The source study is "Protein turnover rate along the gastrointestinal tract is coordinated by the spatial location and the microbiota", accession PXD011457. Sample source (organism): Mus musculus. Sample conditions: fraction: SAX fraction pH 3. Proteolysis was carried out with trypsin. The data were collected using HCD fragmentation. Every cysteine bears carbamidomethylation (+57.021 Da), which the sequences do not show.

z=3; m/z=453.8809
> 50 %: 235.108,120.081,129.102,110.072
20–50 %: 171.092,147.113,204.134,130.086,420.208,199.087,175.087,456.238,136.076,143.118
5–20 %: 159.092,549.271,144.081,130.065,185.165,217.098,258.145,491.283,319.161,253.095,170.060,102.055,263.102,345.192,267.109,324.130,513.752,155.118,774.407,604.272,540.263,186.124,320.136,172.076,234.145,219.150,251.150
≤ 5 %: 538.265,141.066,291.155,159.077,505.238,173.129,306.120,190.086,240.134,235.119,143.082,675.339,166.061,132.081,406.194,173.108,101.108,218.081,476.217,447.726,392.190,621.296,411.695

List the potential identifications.
DFADHVRENEK
Est. probability: 99%

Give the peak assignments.
101.108 (K immonium); 102.055 (E immonium); 110.072 (H immonium); 120.081 (F immonium); 129.102 (y1-H2O); 130.086 (y1-NH3); 147.113 (y1); 235.108 (a2); 253.095 (int DH); 258.145 (y2-H2O); 263.102 (b2); 324.130 (int ADH); 447.726 (y7-NH3^2); 456.238 (y7^2); 505.238 (y8-NH3^2); 513.752 (y8^2); 540.263 (y9-H2O^2); 549.271 (y9^2); 675.339 (y5); 774.407 (y6)

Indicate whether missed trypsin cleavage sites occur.
Missed cleavages: 1; C-terminal to R7.

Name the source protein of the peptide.
Receptor-type tyrosine-protein phosphatase H (Ptprh, E9Q0N2), residues 655 to 665.

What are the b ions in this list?
b2.

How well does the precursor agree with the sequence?
Expected m/z 453.8811; deviation -0.5 ppm.